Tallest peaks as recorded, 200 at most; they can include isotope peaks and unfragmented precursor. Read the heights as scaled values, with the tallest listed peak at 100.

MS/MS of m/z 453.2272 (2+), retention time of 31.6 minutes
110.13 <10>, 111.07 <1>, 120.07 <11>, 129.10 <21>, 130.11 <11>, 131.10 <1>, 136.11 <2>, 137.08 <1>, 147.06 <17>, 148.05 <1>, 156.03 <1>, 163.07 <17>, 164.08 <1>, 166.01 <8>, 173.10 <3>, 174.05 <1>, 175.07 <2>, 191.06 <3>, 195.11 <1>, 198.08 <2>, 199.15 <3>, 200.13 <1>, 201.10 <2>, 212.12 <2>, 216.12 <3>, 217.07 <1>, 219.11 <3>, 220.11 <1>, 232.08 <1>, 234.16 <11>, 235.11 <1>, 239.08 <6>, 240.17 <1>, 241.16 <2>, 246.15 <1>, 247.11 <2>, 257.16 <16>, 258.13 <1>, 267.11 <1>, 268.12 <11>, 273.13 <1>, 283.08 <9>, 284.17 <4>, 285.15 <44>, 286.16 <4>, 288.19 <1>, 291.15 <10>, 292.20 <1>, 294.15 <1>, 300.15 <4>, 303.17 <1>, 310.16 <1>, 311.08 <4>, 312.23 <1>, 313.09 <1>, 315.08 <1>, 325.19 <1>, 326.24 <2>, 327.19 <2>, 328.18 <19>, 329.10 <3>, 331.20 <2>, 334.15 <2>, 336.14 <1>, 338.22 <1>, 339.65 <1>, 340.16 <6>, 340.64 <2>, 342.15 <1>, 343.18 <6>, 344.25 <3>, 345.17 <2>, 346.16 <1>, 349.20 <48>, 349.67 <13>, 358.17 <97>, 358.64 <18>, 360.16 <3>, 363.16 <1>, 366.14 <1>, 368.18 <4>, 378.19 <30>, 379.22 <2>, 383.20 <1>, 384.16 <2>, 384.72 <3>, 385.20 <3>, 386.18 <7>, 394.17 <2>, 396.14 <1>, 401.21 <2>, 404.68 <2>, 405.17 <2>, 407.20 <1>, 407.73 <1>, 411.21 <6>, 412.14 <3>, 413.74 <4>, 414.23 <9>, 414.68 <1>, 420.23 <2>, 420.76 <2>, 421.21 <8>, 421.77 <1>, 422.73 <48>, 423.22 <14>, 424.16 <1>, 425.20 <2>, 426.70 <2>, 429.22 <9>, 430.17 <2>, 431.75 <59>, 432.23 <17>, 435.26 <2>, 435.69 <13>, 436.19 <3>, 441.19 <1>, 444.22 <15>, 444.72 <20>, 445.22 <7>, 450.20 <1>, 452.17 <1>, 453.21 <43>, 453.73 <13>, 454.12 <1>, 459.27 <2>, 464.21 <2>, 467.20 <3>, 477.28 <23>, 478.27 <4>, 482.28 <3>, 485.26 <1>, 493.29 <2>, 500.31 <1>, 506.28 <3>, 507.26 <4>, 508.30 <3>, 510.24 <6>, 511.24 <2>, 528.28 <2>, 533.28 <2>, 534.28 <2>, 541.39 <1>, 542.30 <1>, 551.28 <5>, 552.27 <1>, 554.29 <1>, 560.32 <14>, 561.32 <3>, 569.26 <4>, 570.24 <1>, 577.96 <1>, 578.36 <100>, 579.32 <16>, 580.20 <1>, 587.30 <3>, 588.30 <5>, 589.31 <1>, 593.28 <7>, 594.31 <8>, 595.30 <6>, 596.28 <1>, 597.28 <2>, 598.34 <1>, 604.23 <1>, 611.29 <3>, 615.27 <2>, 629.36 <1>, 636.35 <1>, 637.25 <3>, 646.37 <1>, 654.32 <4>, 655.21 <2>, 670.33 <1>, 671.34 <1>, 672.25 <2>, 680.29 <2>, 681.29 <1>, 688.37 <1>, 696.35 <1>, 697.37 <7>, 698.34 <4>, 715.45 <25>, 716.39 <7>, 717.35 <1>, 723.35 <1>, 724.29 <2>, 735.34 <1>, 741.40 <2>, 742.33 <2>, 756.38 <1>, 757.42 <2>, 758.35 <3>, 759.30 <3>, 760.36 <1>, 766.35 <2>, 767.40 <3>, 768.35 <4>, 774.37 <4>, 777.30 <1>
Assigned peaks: 110.13 [imm H] | 120.07 [imm F] | 129.10 [y1-H2O] | 147.06 [y1] | 163.07 [a1] | 191.06 [b1] | 216.12 [y2-H2O] | 234.16 [y2] | 291.15 [y3] | 300.15 [a2] | 328.18 [b2] | 349.20 [y7-H2O++] | 358.17 [y7++] | 378.19 [y4] | 379.22 [y4 isotope] | 411.21 [b3-H2O] | 429.22 [b3] | 430.17 [b3 isotope] | 444.22 [p-H2O++] | 459.27 [y5-H2O] | 477.28 [y5] | 478.27 [y5 isotope] | 510.24 [b4-H2O] | 511.24 [b4-H2O isotope] | 560.32 [y6-H2O] | 578.36 [y6] | 579.32 [y6 isotope] | 597.28 [b5-H2O] | 598.34 [b5-H2O isotope] | 654.32 [b6-H2O] | 655.21 [b6-H2O isotope] | 697.37 [y7-H2O] | 715.45 [y7] | 716.39 [y7 isotope] | 741.40 [b7-H2O]
ID: [Carbamyl]-FHTVSGSK
Confidence in the match: 0.80

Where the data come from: Sampled organism(s): Homo sapiens. Proteins were subjected to digestion with trypsin. The peptide ions were fragmented by HCD; the mass spectrometer was Orbitrap Fusion Lumos. The fragment scans are low resolution (about ±0.5 m/z).